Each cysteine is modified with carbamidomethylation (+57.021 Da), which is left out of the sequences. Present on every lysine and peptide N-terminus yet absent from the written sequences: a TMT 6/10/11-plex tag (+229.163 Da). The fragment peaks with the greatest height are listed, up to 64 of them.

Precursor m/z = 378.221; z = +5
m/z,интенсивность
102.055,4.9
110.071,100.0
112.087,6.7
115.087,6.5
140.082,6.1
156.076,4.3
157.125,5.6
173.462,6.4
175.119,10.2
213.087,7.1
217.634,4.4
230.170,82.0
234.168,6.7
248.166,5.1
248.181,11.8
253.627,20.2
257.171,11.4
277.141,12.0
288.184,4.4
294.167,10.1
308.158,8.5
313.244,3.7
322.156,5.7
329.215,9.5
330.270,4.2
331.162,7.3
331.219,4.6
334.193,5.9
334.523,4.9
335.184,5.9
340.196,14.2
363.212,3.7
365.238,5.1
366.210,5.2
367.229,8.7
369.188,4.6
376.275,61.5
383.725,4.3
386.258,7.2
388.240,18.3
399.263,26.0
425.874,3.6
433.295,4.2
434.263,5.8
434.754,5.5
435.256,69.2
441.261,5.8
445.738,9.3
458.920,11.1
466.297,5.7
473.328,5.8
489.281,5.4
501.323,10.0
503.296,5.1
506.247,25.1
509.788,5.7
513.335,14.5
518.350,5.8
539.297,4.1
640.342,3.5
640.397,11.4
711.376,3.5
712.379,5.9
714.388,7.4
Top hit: TGLRPDHRPDHK [near certain, 99%]
Modified residues: only the fixed ones
Elemental formula: C76[13C]8H137N25[15N]2O22
Calculated monoisotopic mass: 1886.0641 Da
Explained intensity: 63%
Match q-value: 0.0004
From protein: Testis-specific serine/threonine-protein kinase 2 (TSSK2, Q96PF2)
Protein positions: 303-314
Organism: Homo sapiens
Measured neutral mass: 1886.069 Da
Assigned peaks:
Imm-H	110.071
Imm-R-NH3	112.087
internal PD	213.087
tag ion	230.170
y2 2+	257.171
internal HR	294.167
b4 2+	329.215
b1	331.219
y6 3+	340.196
y4 2+	363.212
internal RPD	369.188
y1	376.275
b2	388.240
b6 2+	435.256
y5 2+	441.261
b10 3+	458.920
a3	473.328
b3	501.323
internal RPDH	506.247
y6 2+	509.788
y2	513.335
b4-NH3	640.397

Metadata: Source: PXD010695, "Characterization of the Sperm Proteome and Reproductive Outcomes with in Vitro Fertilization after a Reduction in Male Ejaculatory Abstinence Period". The origin of the sample is Homo sapiens. Sample conditions: material: sperm from semen; clinical group: normal. Cleaved with trypsin. Data were collected with HCD fragmentation on Orbitrap Fusion.